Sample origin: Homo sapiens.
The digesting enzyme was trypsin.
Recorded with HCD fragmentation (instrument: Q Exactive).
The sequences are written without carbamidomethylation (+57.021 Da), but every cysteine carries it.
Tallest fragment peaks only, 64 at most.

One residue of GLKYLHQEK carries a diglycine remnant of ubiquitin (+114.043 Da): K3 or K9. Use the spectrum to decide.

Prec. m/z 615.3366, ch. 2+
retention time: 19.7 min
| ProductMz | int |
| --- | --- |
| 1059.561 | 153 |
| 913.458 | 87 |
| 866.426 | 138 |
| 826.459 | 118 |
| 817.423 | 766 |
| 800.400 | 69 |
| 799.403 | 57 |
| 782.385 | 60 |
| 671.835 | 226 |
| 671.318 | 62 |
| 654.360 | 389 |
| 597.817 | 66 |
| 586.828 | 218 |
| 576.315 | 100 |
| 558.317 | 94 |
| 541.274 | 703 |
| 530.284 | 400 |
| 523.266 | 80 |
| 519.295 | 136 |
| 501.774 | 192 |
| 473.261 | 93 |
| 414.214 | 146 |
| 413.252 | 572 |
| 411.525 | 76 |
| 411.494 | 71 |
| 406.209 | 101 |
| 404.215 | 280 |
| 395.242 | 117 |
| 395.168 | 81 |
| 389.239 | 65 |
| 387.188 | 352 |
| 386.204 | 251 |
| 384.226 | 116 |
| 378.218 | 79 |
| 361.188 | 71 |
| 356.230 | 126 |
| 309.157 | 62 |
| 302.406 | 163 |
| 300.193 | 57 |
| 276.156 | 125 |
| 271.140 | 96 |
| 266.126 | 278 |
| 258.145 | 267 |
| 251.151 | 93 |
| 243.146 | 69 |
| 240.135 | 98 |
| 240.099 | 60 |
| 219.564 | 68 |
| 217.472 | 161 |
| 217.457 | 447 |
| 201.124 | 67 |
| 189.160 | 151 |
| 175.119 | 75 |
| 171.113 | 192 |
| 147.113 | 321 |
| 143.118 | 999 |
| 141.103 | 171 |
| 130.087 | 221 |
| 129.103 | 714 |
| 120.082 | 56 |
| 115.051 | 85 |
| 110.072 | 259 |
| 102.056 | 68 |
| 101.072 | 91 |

The location is K3: GLK(gg)YLHQEK. Evidence: b3 at 413.252, y4 at 541.274 and y6 at 817.423. Fits K3. Does not fit K9.

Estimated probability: 0.99
Fragment assignments:
143.118	a2
817.423	y6
129.103	y1-H2O
541.274	y4
413.252	b3
530.284	y7++
654.360	y5
387.188	y3-NH3
147.113	y1
404.215	y3
266.126	int. HQ
258.145	y2-H2O
110.072	immonium H
386.204	y3-H2O
130.087	y1-NH3
586.828	y8++
171.113	b2
1059.561	y7
414.214	int. YLH
519.295	int. LK(gg)Y
356.230	int. LK(gg)
276.156	y2
826.459	b6
395.242	b3-H2O
406.209	int. K(gg)Y
576.315	b4
271.140	y4++
251.151	int. LH
101.072	immonium Q
395.168	int. HQE
523.266	y4-H2O
378.218	int. K(gg)Y-CO
800.400	y6-NH3
102.056	immonium E